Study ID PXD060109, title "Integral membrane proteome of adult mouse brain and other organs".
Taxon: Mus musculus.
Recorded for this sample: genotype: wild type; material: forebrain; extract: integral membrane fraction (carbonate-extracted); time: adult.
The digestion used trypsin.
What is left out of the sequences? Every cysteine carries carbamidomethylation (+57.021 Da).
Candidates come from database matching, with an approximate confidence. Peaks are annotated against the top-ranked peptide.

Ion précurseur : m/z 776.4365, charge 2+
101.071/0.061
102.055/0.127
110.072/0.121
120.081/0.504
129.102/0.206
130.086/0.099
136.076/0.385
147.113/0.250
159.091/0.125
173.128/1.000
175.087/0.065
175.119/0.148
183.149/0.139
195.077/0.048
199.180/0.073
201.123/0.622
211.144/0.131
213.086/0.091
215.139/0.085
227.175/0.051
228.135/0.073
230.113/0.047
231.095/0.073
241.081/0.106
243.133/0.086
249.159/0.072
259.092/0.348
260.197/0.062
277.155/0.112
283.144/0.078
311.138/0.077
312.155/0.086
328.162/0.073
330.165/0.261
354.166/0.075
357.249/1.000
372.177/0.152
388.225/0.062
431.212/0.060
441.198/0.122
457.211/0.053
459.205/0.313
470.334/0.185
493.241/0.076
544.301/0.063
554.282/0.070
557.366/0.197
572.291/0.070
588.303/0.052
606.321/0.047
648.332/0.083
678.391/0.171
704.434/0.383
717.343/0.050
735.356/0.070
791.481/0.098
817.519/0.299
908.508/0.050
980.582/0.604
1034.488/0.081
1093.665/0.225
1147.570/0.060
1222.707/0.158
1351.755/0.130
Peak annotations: y1 +K at 147.113; y2 +I at 260.197; y3 +P at 357.249; y4 +L at 470.334; y5 +S at 557.366; y6 +F at 704.434; y7 +L at 817.519; y8 +Y at 980.582; y9 +I at 1093.665; y10 +E at 1222.707; y11 +E at 1351.755; b2 +SL at 201.123; b3 +E at 330.165; b4 +E at 459.205; b5 +I at 572.291; b6 +Y at 735.356; y1-H2O at 129.102; y1-NH3 at 130.086; b3-H2O at 312.155; b4-H2O at 441.198; b5-H2O at 554.282; b6-H2O at 717.343; a2 at 173.128; a4 at 431.212; a5 at 544.301; LP-CO internal at 183.149; LP internal at 211.144; LE-CO internal at 215.139; EE-CO internal at 231.095; EE-H2O internal at 241.081; LE internal at 243.133; IY-CO internal at 249.159; EE internal at 259.092; IY internal at 277.155; LEE-H2O internal at 354.166; LEE internal at 372.177; immonium E at 102.055; immonium F at 120.081; immonium Y at 136.076
Candidate peptides:
- SLEEIYLFSLPIK (0.99)
Formula: C75H118N14O21
Theoretical neutral mass: 1550.8596 Da
Precursor error: -0.7 ppm
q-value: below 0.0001
Protein match: Small ribosomal subunit protein uS5 (Rps2, P25444)
Position in protein: 77-89
Order not fixed by the main ion series: S1-L2